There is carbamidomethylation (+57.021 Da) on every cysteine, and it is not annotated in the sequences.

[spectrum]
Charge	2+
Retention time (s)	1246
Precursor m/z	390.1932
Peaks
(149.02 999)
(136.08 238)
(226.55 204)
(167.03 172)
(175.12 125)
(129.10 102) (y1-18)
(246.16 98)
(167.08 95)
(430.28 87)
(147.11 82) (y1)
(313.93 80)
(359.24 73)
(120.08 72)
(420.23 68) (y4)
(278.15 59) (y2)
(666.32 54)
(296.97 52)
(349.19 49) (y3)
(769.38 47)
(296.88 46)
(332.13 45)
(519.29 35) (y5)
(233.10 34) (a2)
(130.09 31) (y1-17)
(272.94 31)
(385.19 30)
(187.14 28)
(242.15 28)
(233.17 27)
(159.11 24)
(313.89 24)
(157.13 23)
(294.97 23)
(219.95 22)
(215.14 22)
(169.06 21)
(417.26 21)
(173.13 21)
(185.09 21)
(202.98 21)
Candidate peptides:
  EMVAAMK, strong
Calculated monoisotopic mass: 778.3717 Da
Intensity explained: 14%
Bonds covered: 5 of 6
Observed mass: 778.372 Da
Order not shown by the fragments: E1-M2

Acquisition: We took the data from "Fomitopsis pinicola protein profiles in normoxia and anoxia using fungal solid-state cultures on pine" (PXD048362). The origin of the sample is Fomitopsis pinicola. Digestion of the proteins employed trypsin. Mass spectrometer: Orbitrap Exploris 480.